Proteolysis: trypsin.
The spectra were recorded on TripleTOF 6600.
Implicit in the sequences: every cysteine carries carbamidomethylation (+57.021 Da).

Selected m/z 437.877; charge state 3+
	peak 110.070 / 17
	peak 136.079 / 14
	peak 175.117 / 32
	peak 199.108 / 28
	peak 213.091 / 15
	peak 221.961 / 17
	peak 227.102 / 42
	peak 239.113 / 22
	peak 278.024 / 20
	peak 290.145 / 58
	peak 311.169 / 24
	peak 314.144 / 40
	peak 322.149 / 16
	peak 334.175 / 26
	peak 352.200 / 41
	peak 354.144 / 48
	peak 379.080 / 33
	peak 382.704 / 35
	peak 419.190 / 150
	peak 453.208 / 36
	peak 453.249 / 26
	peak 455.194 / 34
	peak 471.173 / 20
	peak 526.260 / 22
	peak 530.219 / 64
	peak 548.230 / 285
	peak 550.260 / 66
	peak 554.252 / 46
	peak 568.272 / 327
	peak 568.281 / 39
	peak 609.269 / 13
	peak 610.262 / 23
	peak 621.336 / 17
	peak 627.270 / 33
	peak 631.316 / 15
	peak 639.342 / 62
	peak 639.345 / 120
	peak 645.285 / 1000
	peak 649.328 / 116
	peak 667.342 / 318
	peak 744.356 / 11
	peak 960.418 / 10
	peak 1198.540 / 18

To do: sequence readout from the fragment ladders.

With a charge of 3+, the precursor at m/z 437.877 amounts to 1310.609 Da as a neutral molecule.

The y ladder begins at 19.018 (water plus a proton) and is read from the C-terminus:
y1 175.117: +156.099 = R
y2 290.145: +115.028 = D
y3 419.190: +129.045 = E
y4 548.230: +129.040 = E
y5 645.285: +97.055 = P
y6 744.356: +99.071 = V
y8 960.418: +216.062 = a gap, perhaps D + T, or E + S
y10 1198.540: +238.122 = a gap, perhaps H + T
From the last y ion to the intact peptide (MH+): 113.08 = L/I

Reading the b ions from the N-terminus, with a proton (1.007) as the start:
b(n) 352.200: +351.193 = residues left unassigned
b(n) 453.249: +101.049 = T
b(n) 568.272: +115.023 = D
b(n) 667.342: +99.070 = V

Result: L[gap 238.122]TDVPEEDR, incomplete where a mass is shown. I and L are not distinguished.

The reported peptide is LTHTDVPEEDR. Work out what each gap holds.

- TH: calculated 238.107, observed 238.122
Peptide mass: 1310.610 Da (calculated).

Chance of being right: 0.99
Interpreted peaks: 110.07 (immonium H); 175.12 (y1); 199.11 (internal PE-CO); 227.10 (internal PE); 239.11 (internal TH); 290.15 (y2); 314.14 (y5-H2O^2); 334.18 (b6^2); 352.20 (b3); 354.14 (internal HTD); 382.70 (b7^2); 419.19 (y3); 453.21 (internal HTDV); 453.25 (b4); 455.19 (internal THTD); 471.17 (internal PEED); 530.22 (y4-H2O); 548.23 (y4); 550.26 (b5-H2O); 568.27 (b5); 627.27 (y5-H2O); 639.35 (a6); 645.29 (y5); 649.33 (b6-H2O); 667.34 (b6); 744.36 (y6); 960.42 (y8); 1198.54 (y10)